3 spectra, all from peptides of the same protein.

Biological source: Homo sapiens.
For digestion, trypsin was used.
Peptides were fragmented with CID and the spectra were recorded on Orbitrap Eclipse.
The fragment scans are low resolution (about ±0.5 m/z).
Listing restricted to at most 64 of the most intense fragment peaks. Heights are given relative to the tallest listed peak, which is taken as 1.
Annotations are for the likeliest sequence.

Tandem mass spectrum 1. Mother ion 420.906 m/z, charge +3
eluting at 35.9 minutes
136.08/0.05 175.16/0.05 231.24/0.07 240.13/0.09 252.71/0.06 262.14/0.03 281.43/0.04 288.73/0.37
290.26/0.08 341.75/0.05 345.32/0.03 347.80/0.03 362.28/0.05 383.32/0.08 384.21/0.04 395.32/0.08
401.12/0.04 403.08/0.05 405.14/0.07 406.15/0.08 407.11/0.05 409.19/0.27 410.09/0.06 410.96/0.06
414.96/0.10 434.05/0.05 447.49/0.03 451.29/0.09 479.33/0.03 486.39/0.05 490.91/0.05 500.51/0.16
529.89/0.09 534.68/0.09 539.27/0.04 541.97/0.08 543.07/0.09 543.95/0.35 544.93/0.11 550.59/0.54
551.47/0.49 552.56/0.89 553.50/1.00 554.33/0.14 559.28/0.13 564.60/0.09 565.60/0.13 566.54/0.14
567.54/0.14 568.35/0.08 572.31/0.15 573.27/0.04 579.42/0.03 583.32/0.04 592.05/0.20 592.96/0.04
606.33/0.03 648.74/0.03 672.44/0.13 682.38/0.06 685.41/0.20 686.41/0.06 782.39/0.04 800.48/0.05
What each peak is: y(1) (175.16) | y(2) (262.14) | y(3) (409.19) | y(4) (572.31) | y(5) (685.41) | y(6) (800.48) | b(2)²⁺ (288.73) | b(5)²⁺ (500.51) | b(6)²⁺ (543.95) | b(2)-NH3 (559.28) | b(3)-NH3 (672.44) | precursor-H2O³⁺ (414.96) | Y immonium (136.08) | y(3) 13C (410.09) | y(4) 13C (573.27) | y(5) 13C (686.41)
Sequence: [TMTpro]-RDLYFSR (prob. 99%)

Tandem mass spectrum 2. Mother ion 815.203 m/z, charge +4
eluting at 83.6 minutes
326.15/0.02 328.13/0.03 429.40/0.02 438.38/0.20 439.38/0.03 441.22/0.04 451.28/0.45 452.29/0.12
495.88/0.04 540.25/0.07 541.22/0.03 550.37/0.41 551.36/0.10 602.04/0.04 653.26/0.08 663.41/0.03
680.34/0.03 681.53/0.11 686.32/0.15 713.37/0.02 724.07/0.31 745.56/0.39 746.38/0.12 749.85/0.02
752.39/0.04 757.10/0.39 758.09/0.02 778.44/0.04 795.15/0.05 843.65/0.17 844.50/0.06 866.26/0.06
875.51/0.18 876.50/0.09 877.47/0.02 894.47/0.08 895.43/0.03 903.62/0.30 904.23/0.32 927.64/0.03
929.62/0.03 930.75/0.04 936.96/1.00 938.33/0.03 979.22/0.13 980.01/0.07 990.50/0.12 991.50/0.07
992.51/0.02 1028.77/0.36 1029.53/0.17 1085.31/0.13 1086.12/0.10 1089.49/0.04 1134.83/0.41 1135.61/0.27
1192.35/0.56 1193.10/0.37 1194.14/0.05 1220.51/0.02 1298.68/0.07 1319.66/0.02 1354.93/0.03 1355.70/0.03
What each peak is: y(1) (451.28) | y(2) (550.37) | y(3) (663.41) | y(4) (778.44) | y(5) (875.51) | y(5)²⁺ (438.38) | y(6) (990.50) | y(6)²⁺ (495.88) | y(7) (1089.49) | b(9)²⁺ (681.53) | b(10)²⁺ (745.56) | b(12)²⁺ (843.65) | b(14)²⁺ (929.62) | b(15)²⁺ (979.22) | b(16)²⁺ (1028.77) | b(17)²⁺ (1085.31) | b(18)²⁺ (1134.83) | b(19)²⁺ (1192.35) | b(22)²⁺ (1354.93) | y(1) 13C (452.29) | y(2) 13C (551.36) | y(5) 13C (876.50) | y(6) 13C (991.50)
Sequence: [TMTpro]-DYIDHVSQVQPVDGVVLVDPDLVK[TMTpro] (prob. 99%)

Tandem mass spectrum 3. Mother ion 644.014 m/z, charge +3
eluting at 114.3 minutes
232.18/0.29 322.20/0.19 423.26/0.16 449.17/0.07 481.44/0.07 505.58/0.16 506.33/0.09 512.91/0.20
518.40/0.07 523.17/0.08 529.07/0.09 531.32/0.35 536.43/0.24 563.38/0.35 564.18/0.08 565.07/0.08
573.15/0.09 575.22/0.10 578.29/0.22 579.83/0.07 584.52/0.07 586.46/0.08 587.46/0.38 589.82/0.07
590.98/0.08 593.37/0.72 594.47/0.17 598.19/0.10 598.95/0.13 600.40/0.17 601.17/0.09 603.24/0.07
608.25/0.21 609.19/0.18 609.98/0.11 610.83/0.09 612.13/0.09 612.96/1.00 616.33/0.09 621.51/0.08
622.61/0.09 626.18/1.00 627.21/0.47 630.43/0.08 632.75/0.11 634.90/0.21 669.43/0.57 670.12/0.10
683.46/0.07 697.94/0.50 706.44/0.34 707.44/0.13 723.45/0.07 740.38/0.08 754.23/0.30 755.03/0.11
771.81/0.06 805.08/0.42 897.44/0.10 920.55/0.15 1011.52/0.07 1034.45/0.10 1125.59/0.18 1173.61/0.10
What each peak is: y(2) (322.20) | y(3) (423.26) | y(4) (536.43) | y(5) (593.37) | y(6) (706.44) | y(8) (920.55) | b(5) (897.44) | b(7) (1125.59) | b(7)²⁺ (563.38) | b(8)²⁺ (612.96) | b(9)²⁺ (669.43) | b(10)²⁺ (697.94) | b(12)²⁺ (805.08) | y(4)-H2O (518.40) | y(11)-H2O²⁺ (630.43) | y(5) 13C (594.47) | y(6) 13C (707.44)
Sequence: [TMTpro]-YGQEDIDVIGLTFR (prob. 99%)

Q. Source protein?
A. S-arrestin (SAG, P10523).

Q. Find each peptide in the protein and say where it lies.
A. DYIDHVSQVQPVDGVVLVDPDLVK (34-57), YGQEDIDVIGLTFR (71-84), RDLYFSR (85-91).

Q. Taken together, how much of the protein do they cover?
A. Out of 405 residues, 45; that is 11%.